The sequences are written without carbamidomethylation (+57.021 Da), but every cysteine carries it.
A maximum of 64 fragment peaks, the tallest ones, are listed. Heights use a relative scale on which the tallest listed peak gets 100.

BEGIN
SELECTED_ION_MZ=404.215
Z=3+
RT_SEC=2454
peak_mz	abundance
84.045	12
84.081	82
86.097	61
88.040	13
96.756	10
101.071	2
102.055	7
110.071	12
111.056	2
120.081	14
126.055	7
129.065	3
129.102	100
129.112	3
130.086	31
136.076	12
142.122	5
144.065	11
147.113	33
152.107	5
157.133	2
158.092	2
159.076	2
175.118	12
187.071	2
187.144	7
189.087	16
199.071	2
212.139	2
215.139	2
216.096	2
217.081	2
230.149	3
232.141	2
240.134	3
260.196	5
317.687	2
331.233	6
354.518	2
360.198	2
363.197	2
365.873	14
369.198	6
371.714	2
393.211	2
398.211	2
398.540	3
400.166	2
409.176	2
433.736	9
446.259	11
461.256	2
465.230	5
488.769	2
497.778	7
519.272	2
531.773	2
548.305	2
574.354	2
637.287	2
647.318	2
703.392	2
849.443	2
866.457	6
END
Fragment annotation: y1 = 147.11; y2 = 260.20; y3 = 331.23; y7 = 866.46; y7^2+ = 433.74; y8^2+ = 497.78; b2 = 217.08; y1-H2O = 129.10; y1-NH3 = 130.09; b2-H2O = 199.07; a2 = 189.09; precursor-H2O^3+ = 398.21; precursor-NH3^3+ = 398.54; immonium E-H2O = 84.05; immonium K-NH3 = 84.08; immonium L/I = 86.10; immonium D = 88.04; immonium E = 102.06; immonium Y = 136.08
Candidates, best first:
1. SEKKYDEAIK (firm, 98%)
PTMs: none | Molecular formula: C53H87N13O19 | Calculated mass: 1209.6241 Da | Explained intensity: 68% | Bond coverage: 5 of 9 | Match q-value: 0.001 | Protein match: N-alpha-acetyltransferase 15, NatA auxiliary subunit (TRIADDRAFT_25871, B3RYH3) | Measured neutral mass: 1209.623 Da | Order not fixed by the main ion series: S1-E2, K4-E7

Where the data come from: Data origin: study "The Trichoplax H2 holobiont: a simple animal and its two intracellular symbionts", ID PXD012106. Sample from Trichoplax sp. H2. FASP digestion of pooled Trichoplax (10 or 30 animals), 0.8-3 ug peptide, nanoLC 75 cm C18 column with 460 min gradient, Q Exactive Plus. Sample details: material: whole animals. Digestion enzyme: trypsin. Precursors were fragmented using HCD.